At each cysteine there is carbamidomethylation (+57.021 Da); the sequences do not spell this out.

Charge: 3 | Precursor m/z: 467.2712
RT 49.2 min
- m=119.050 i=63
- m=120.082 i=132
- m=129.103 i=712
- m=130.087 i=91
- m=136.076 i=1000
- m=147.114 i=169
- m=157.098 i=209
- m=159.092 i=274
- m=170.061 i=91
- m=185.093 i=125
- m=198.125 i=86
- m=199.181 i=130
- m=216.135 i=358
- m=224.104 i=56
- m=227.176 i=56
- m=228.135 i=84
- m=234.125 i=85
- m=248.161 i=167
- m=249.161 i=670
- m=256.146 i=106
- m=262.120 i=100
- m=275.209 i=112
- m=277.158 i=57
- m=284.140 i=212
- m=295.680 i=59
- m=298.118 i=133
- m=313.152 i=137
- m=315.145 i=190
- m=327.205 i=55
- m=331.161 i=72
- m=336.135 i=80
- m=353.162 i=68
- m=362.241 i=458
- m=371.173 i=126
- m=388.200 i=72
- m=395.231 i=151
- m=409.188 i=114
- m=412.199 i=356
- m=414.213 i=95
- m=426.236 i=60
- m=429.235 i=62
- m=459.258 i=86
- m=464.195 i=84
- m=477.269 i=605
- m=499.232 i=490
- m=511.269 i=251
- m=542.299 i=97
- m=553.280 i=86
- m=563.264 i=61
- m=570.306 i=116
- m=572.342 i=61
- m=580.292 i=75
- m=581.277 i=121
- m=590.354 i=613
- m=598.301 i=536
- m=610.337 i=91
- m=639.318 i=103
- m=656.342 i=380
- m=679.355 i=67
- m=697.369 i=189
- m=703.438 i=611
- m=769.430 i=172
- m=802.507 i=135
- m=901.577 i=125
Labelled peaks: 129.10 (y1-H2O); 130.09 (y1-NH3); 147.11 (y1); 157.10 (a2); 159.09 (imm(W)); 185.09 (b2); 198.13 (int. SK-H2O); 199.18 (int. LL-CO); 216.14 (int. SK); 227.18 (int. LL); 228.14 (int. QV); 256.15 (int. PW-CO); 275.21 (y2); 284.14 (int. PW); 295.68 (y5^2); 313.15 (int. DSK-H2O); 315.15 (int. WQ); 327.21 (int. QVV); 331.16 (int. DSK); 353.16 (b3-H2O); 362.24 (y3); 371.17 (b3); 412.20 (int. PWQ); 414.21 (int. WQV); 429.24 (int. LLDS); 459.26 (y4-H2O); 477.27 (y4); 499.23 (b4); 511.27 (int. PWQV); 570.31 (a5); 572.34 (y5-H2O); 580.29 (b5-H2O); 581.28 (b5-NH3); 590.35 (y5); 598.30 (b5); 610.34 (int. PWQVV); 679.36 (b6-H2O); 697.37 (b6); 703.44 (y6); 802.51 (y7); 901.58 (y8)
Putative peptide: SPWQVVLLDSKK [confident, 99%]
Elemental formula: C65H106N16O18
Calculated monoisotopic mass: 1398.7871 Da
Error: +3.3 ppm
Matched intensity: 68%
Backbone bonds with an ion: 10 of 11
From protein: Vitamin K-dependent protein C (PROC, P04070)
Protein positions: 223-234
Protein's organism: Homo sapiens
Stretches of unproven order: S1-P2

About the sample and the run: The sample derives from Homo sapiens. Ions fragmented via HCD.